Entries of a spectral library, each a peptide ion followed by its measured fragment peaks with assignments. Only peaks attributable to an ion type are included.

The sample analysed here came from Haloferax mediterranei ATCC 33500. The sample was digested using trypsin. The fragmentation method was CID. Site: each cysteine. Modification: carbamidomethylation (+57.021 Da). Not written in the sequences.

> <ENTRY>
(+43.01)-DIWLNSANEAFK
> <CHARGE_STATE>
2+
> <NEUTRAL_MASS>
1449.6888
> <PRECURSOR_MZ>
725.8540
mz,Abund,Ion
84.080,5,Imm-K-NH3
86.095,56,Imm-L/I
130.087,15,y1-NH3
147.111,5,y1
159.092,100,Imm-W
272.126,62,b2
294.180,9,y2
300.168,12,int(IW)
365.215,4,y3
430.208,10,a3
440.190,3,b3-H2O
458.203,47,b3
494.258,6,y4
571.284,23,b4
581.774,11,y10-NH3++
590.294,17,y10++
608.301,8,y5
646.845,3,y11++
679.336,12,y6
766.369,14,y7
863.385,4,y8-NH3
880.413,60,y8
976.472,8,y9-NH3
993.494,31,y9
1179.578,6,y10
//
How sure: 85%

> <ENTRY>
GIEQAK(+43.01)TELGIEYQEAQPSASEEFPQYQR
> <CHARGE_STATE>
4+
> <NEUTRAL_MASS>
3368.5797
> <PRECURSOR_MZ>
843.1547
mz,Abund,Ion
70.065,20,Imm-P
84.044,20,Imm-E-H2O
86.096,100,Imm-L/I
101.070,35,Imm-Q
102.054,25,Imm-E
120.079,63,Imm-F
136.075,29,Imm-Y
137.077,6,Imm-Y 13C
143.116,23,a2
167.080,7,int(PS-H2O)
171.112,15,b2
175.117,21,y1
185.090,8,int(PS)
199.069,10,int(SE-H2O)
217.080,10,int(SE)
258.109,16,int(EQ)
300.156,9,b3
303.175,16,y2
346.181,63,y5++
384.185,6,int(AQPS)
419.716,19,y6++
421.173,18,int(EYQ)
428.214,9,b4
457.206,11,int(QEAQ)
466.242,18,y3
499.258,5,b5
535.779,13,b10++
601.246,20,int(PSASEE)
652.333,6,b6-H2O
653.329,12,b6-NH3
670.358,20,b6
691.350,81,y5
719.832,40,y12++
720.334,43,y12++ 13C
838.417,36,y6
866.923,6,b15++
900.440,6,b8
947.927,7,y16++
967.463,24,y7
1013.524,15,b9
1029.444,8,y17++
1070.549,10,b10
1096.499,12,y8
1165.615,5,b11-H2O
1438.650,6,y12
1439.648,8,y12 13C
//
How sure: 90%

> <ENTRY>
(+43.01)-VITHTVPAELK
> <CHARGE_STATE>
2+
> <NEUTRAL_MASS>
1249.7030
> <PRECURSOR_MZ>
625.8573
mz,Abund,Ion
86.095,31,Imm-L/I
143.082,100,b1
256.164,18,b2
260.198,66,y2
357.213,43,b3
389.237,26,y3
439.244,41,y8-NH3++
447.751,57,y8++
460.277,19,y4
476.267,17,b4-H2O
494.272,20,b4
545.822,26,y10-H2O++
546.314,16,y10-NH3++
554.819,11,y10++
557.319,44,y5
595.328,32,b5
616.850,32,prec-H2O++
694.385,51,b6
757.454,28,y7
894.516,16,y8
995.558,23,y9
//
How sure: 90%

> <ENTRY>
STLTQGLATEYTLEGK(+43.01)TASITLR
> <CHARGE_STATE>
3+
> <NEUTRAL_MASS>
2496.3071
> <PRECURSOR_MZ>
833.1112
mz,Abund,Ion
74.060,13,Imm-T
86.096,100,Imm-L/I
87.098,6,Imm-L/I 13C
102.055,13,Imm-E
136.073,12,Imm-Y
161.093,11,a2
173.090,10,int(AT)
175.119,23,y1
189.088,10,b2
215.138,15,int(TL)
229.128,9,int(GK(+43.01))
284.161,53,b3-H2O
288.207,18,y2
302.173,19,b3
385.203,18,b4-H2O
389.248,56,y3
401.214,10,int(GK(+43.01)TA)
403.216,19,b4
466.775,5,y8++
495.285,12,y9++
502.332,15,y4
513.272,16,b5-H2O
550.800,10,y10-H2O++
559.802,8,y10++
588.298,8,b6
589.367,49,y5
660.404,48,y6
683.372,17,b7-H2O
684.363,6,b7-NH3
701.380,26,b7
761.448,79,y7
772.418,11,b8
855.460,5,b9-H2O
856.457,6,b9-NH3
863.444,9,y15++
890.462,5,y16-NH3++
898.969,6,y16++
932.543,12,y8
972.547,14,y9-NH3
984.494,6,b10-H2O
989.574,39,y9
1002.513,10,b10
1048.051,10,y19++
1098.595,5,y20++
1101.585,10,y10-NH3
1118.605,22,y10
1248.610,6,b12-H2O
//
How sure: 90%

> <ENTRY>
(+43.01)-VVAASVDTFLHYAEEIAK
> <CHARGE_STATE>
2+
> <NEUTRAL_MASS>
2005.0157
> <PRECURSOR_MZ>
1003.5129
mz,Abund,Ion
72.078,12,Imm-V
86.093,13,Imm-L/I
115.085,21,a1
143.083,57,b1
201.126,8,y2-NH3
214.152,42,a2
218.150,35,y2
242.149,91,b2
313.186,96,b3
329.177,12,int(VAAS)
331.232,42,y3
384.221,100,b4
443.213,9,int(AEEI)
453.237,31,b5-H2O
460.270,11,y4
552.310,46,b6-H2O
589.316,15,y5
685.351,11,b7
768.384,27,y13++
773.870,11,b14++
811.901,19,y14++
823.417,16,y7
838.909,10,y15-NH3++
847.412,17,y15++
894.933,9,b16++
915.455,12,b9-H2O
960.480,21,y8
994.485,11,prec-H2O++
994.982,32,prec-NH3++
1046.526,9,b10
1073.548,20,y9
1418.716,11,y12-H2O
1436.679,27,y12
1622.793,22,y14
1675.791,10,b15
//
How sure: 90%